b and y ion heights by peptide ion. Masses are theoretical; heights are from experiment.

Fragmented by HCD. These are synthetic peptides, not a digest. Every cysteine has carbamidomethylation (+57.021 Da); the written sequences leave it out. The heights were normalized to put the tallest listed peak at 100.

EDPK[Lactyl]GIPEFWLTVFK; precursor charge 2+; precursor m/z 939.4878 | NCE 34
1166.625 100% (y9+)
294.181 22% (y2+)
599.267 22% (b5+)
494.297 21% (y4+)
712.351 19% (b6+)
1336.730 19% (y11+)
147.113 13% (y1+)
607.381 13% (y5+)
940.529 8% (y7+)
793.461 8% (y6+)
393.250 8% (y3+)
817.453 7% (y13++)
245.077 5% (b2+)
1069.572 5% (y8+)
542.246 4% (b4+)
1279.708 4% (y10+)
743.367 3% (b12++)
1536.846 3% (y12+)
1633.899 2% (y13+)

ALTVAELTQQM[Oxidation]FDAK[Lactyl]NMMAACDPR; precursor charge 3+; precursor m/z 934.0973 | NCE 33
272.172 100% (y2+)
286.176 16% (b3+)
1265.544 15% (y10+)
185.128 12% (b2+)
175.119 9% (y1+)
385.245 1% (b4+)
1464.704 1% (b13+)
1127.531 1% (b20++)
1535.741 1% (b14+)

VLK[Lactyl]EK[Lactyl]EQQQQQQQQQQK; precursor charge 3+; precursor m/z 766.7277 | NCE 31
413.276 100% (b3+)
787.406 81% (y6+)
659.347 71% (y5+)
147.113 59% (y1+)
564.301 56% (b8++)
531.289 53% (y4+)
275.171 49% (y2+)
742.435 46% (b5+)
542.318 38% (b4+)
871.477 38% (b6+)
403.230 36% (y3+)
915.464 34% (y7+)
1043.512 34% (y15++)
1043.523 34% (y8+)
213.160 26% (b2+)
714.353 25% (y11++)
1255.653 13% (b9+)
1171.581 12% (y9+)
1127.594 11% (b8+)
650.324 9% (y10++)
500.271 8% (b7++)
948.477 8% (b14++)
436.242 7% (b6++)
884.447 6% (b13++)
1511.770 5% (b11+)
999.536 5% (b7+)
1299.640 5% (y10+)
878.932 3% (y13++)
943.454 2% (y14++)
756.389 2% (b11++)

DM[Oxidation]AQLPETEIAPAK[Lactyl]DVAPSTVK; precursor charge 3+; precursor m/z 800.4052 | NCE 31
1184.652 100% (y11+)
592.830 79% (y11++)
575.249 54% (b5+)
531.314 46% (y5+)
263.070 41% (b2+)
462.165 38% (b4+)
602.351 34% (y6+)
816.446 31% (y8+)
1031.435 30% (b9+)
701.419 22% (y7+)
628.348 22% (y12++)
1016.562 21% (y9+)
1087.599 18% (y10+)
147.113 18% (y1+)
334.107 17% (b3+)
1255.689 15% (y12+)
508.785 10% (y9++)
1144.519 8% (b10+)
864.457 6% (y16++)
246.181 6% (y2+)
902.392 4% (b8+)
347.229 3% (y3+)
434.261 2% (y4+)
1727.906 1% (y16+)
1497.816 1% (y14+)
983.477 1% (b18++)
899.432 1% (b16++)
1383.646 1% (b13+)
1215.556 1% (b11+)
1368.773 1% (y13+)

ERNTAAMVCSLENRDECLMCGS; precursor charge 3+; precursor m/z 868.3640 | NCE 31
1140.995 100% (b19++)
323.102 92% (y3+)
1018.933 73% (b17++)
938.917 62% (b16++)
1075.475 53% (b18++)
874.396 37% (b15++)
454.142 31% (y4+)
643.316 23% (b6+)
774.356 21% (b7+)
873.425 17% (b8+)
163.071 11% (y2+)
106.050 11% (y1+)
1362.614 9% (b12+)
816.883 7% (b14++)
400.194 7% (b3+)
567.227 6% (y5+)
1120.487 6% (b10+)
621.239 6% (y10++)
1233.571 6% (b11+)
437.216 5% (b8++)
1221.010 5% (b20++)
387.682 5% (b7++)
727.257 3% (y6+)
1159.471 3% (y20++)
572.279 2% (b5+)
517.231 2% (b9++)
560.747 2% (b10++)
1241.471 1% (y10+)
1370.513 1% (y11+)
1127.428 1% (y9+)

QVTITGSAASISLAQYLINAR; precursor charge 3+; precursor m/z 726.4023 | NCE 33
948.526 100% (y8+)
228.134 88% (b2+)
877.489 86% (y7+)
749.430 78% (y6+)
586.367 59% (y5+)
473.283 59% (y4+)
1148.642 58% (y10+)
329.182 40% (b3+)
360.199 34% (y3+)
1061.610 27% (y9+)
442.266 19% (b4+)
175.119 14% (y1+)
916.473 11% (b10+)
758.404 11% (b8+)
829.441 11% (b9+)
246.156 10% (y2+)
1348.758 9% (y12+)
1261.726 9% (y11+)
543.314 7% (b5+)
687.367 5% (b7+)
1116.589 4% (b12+)
600.335 3% (b6+)

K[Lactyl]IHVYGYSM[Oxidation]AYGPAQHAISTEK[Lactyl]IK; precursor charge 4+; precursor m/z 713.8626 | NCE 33
726.396 100% (y13++)
807.928 57% (y14++)
843.446 55% (y15++)
933.483 48% (b7+)
697.886 41% (y12++)
770.420 39% (b6+)
1098.615 36% (y9+)
961.556 35% (y8+)
890.519 31% (y7+)
1020.515 28% (b8+)
777.435 27% (y6+)
147.113 25% (y1+)
451.266 20% (b3+)
550.335 19% (b4+)
260.197 18% (y2+)
713.398 17% (b5+)
510.761 16% (b8++)
1167.550 15% (b9+)
460.313 13% (y3+)
1238.587 12% (b10+)
584.279 9% (b9++)
1226.674 8% (y10+)
613.841 7% (y10++)
549.811 7% (y9++)
314.207 6% (b2+)
465.593 6% (y12+++)
690.403 5% (y5+)
960.480 5% (y17++)

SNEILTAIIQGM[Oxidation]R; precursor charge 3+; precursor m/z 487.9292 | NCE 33
507.234 100% (y4+)
620.318 77% (y5+)
379.176 62% (y3+)
331.125 44% (b3+)
202.082 31% (b2+)
175.119 21% (y1+)
444.209 20% (b4+)
729.378 17% (b7+)
733.403 15% (y6+)
310.663 13% (y5++)
905.487 12% (y8+)
804.440 10% (y7+)
658.341 5% (b6+)
842.462 5% (b8+)
322.154 3% (y2+)
1018.571 3% (y9+)
254.121 2% (y4++)
367.205 1% (y6++)

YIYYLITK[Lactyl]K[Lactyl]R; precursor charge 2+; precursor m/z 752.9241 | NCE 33
1228.694 100% (y8+)
789.483 86% (y5+)
902.567 79% (y6+)
676.399 75% (y4+)
1065.630 70% (y7+)
277.155 64% (b2+)
440.218 52% (b3+)
175.119 34% (y1+)
665.868 19% (b9++)
575.351 17% (y3+)
375.235 14% (y2+)
1330.729 7% (b9+)
603.281 7% (b4+)
1341.778 4% (y9+)

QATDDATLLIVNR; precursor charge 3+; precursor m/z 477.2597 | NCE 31
501.314 100% (y4+)
388.230 80% (y3+)
614.398 60% (y5+)
175.119 31% (y1+)
289.162 14% (y2+)
703.289 10% (b7+)
816.373 7% (b8+)
200.103 4% (b2+)
531.205 4% (b5+)
602.242 4% (b6+)
301.151 3% (b3+)
251.161 3% (y4++)
828.530 3% (y7+)
307.703 3% (y5++)
416.178 3% (b4+)
565.314 2% (y10++)
929.457 2% (b9+)

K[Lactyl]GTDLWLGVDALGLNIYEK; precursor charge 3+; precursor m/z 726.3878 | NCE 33
836.451 100% (y7+)
258.145 54% (b2+)
773.383 50% (b6+)
439.219 42% (y3+)
1135.599 35% (y10+)
949.535 33% (y8+)
943.488 32% (b8+)
666.346 26% (y5+)
587.304 25% (b5+)
886.467 22% (b7+)
147.113 22% (y1+)
779.430 19% (y6+)
1020.572 17% (y9+)
472.248 14% (b8++)
276.155 14% (y2+)
474.219 14% (b4+)
1157.584 13% (b10+)
1291.689 13% (y12+)
552.303 13% (y4+)
387.195 8% (b6++)
951.504 7% (b17++)
1228.621 7% (b11+)
813.430 7% (b15++)
359.193 6% (b3+)
443.737 6% (b7++)